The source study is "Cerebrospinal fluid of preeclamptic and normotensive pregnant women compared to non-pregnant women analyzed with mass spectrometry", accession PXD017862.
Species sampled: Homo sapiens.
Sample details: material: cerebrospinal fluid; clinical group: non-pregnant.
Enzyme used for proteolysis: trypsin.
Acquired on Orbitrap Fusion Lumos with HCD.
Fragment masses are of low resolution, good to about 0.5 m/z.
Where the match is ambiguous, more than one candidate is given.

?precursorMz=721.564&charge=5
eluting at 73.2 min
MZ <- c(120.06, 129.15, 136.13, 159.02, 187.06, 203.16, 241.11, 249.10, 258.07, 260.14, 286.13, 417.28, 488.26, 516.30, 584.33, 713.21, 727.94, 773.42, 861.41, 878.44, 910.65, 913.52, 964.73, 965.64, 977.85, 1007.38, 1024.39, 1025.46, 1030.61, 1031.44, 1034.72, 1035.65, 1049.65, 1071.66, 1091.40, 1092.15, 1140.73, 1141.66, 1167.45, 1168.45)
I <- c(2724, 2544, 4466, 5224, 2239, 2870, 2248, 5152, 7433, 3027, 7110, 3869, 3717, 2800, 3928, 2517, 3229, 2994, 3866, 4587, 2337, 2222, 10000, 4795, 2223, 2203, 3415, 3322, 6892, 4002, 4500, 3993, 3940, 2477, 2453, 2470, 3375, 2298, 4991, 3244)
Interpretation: WVMVPMMSLHHLTIPYFRDEELSCTVVELK
Match confidence: 90%
Formula: C164H255N39O44S4
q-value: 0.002
Residues the ladder does not order: W1-V2, P5-M7, S8-L12, T13-I14, P15-L22, S23-V26, V27-E28, L29-K30
Ion assignments:
120.06: F immonium
129.15: y1-H2O
136.13: Y immonium
159.02: W immonium
258.07: a2
260.14: y2
286.13: b2
417.28: b3
488.26: y4
516.30: b4
773.42: y7-H2O
878.44: y8
910.65: y23³⁺
964.73: y16²⁺
1071.66: y18²⁺